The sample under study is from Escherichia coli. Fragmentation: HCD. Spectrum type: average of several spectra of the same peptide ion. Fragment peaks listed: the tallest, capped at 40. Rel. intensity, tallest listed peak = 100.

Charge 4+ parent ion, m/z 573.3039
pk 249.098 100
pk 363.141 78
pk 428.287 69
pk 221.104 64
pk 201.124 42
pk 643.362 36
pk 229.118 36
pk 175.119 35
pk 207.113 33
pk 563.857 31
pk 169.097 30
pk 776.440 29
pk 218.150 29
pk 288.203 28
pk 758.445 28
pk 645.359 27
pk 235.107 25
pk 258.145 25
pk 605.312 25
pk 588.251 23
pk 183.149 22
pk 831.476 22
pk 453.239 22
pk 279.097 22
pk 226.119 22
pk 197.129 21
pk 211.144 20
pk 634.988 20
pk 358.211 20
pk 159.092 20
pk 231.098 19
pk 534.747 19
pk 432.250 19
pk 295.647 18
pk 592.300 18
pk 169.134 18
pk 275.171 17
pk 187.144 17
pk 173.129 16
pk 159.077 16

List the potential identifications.
1. Q(-17.03)HNPQLHETLLTHLEQLQK	99%

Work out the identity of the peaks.
221.104: a2, 249.098: b2, 258.145: y2-NH3, 275.171: y2, 363.141: b3, 453.239: int(NPQL), 534.747: b9^2+, 588.251: b5, 592.300: b15^3+, 605.312: int(PQLHE), 634.988: b16^3+, 643.362: y16^3+, 645.359: y5, 758.445: y6

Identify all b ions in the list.
b2, b3, b5, b9, b15 and b16.

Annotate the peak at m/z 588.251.
The ion b5 accounts for m/z 588.251: the first 5 residues (QHNPQ), charge 1+.

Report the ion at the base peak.
What appears at m/z 249.098 is b2, namely the first 2 residues (QH), charge 1+.

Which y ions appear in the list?
y2, y5, y6 and y16.